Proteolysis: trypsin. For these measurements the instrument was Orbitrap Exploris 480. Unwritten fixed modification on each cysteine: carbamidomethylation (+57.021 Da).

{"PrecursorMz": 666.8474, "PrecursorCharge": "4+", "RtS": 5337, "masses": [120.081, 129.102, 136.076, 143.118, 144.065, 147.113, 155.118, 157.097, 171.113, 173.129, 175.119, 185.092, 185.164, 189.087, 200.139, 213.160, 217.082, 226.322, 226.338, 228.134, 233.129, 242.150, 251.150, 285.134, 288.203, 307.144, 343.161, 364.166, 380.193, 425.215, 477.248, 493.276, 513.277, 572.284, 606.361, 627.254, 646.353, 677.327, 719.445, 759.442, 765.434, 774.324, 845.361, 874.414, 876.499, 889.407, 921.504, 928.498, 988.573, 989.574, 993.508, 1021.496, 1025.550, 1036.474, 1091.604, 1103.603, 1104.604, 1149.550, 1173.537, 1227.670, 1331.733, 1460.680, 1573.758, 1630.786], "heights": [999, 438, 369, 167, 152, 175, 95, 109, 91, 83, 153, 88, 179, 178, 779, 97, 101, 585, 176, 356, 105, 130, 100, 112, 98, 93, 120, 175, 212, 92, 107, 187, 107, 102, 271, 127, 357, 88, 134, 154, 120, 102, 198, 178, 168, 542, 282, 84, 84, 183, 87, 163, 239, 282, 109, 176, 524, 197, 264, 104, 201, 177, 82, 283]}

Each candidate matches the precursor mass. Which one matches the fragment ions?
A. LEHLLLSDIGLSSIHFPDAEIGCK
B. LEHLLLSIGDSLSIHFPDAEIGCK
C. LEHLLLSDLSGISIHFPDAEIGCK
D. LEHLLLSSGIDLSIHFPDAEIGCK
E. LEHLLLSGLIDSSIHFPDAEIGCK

The answer is A. Matched ions (b and y): 17 for A, 14 for B, 14 for C, 13 for D and 13 for E.

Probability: 99%
Interpreted peaks: 120.081 (imm. F), 129.102 (y1-H2O), 147.113 (y1), 307.144 (y2), 364.166 (y3), 380.193 (b3), 425.215 (internal SSIH), 477.248 (y4), 493.276 (b4), 606.361 (b5), 677.327 (y6), 719.445 (b6), 889.407 (y8), 921.504 (b8), 1021.496 (y19-NH3++), 1036.474 (y9), 1091.604 (b10), 1173.537 (y10), 1460.680 (y13), 1573.758 (y14), 1630.786 (y15)
Probable co-eluting peptide: HNIM(ox)DFAMPYFIQVMK (3+), giving 627.254 (b5), 765.434 (y6), 774.324 (b6), 845.361 (b7), 928.498 (y7), 1025.550 (y8)